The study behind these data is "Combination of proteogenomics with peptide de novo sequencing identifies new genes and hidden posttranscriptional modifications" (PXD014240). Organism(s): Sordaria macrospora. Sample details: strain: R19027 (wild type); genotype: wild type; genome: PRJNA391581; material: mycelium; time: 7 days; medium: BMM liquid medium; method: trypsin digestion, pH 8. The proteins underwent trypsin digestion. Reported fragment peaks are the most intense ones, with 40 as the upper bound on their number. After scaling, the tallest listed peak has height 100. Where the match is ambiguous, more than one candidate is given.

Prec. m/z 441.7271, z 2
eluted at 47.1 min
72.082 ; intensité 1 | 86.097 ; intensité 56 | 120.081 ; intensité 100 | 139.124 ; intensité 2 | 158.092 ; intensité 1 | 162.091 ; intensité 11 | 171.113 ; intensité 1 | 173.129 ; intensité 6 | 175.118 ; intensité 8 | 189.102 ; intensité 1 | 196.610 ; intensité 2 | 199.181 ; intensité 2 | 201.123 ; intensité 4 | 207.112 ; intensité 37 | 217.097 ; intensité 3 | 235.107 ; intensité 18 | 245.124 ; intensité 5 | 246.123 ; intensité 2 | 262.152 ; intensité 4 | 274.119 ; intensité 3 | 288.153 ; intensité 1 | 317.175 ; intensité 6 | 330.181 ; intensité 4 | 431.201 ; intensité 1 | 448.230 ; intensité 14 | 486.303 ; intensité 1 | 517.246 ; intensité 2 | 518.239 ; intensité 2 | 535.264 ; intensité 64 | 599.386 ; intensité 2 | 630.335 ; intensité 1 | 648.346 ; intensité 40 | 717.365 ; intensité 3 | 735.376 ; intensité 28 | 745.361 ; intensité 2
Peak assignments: y1 = 175.118, y2 = 262.152, y3 = 448.230, y4 = 535.264, y5 = 648.346, y6 = 735.376, b2 = 235.107, y1-NH3 = 158.092, y2-NH3 = 245.124, y3-NH3 = 431.201, y4-H2O = 517.246, y4-NH3 = 518.239, y5-H2O = 630.335, y6-H2O = 717.365, b2-H2O = 217.097, b3-H2O = 330.181, a2 = 207.112, internal-SI-CO = 173.129, internal-SI = 201.123, internal-SW-CO = 246.123, internal-SW = 274.119, internal-SIS = 288.153, L/I immonium = 86.097, F immonium = 120.081
ID: FSISWSR - 99%
Modifications: none; Elemental formula: C41H59N11O11; Calculated mass: 881.4396 Da; Precursor mass error: +0.1 ppm; Matched intensity: 93%; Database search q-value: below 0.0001; Protein: beta-glucosidase (SMACR_02293, A0A8S8ZHS7); Residues the ladder does not order: none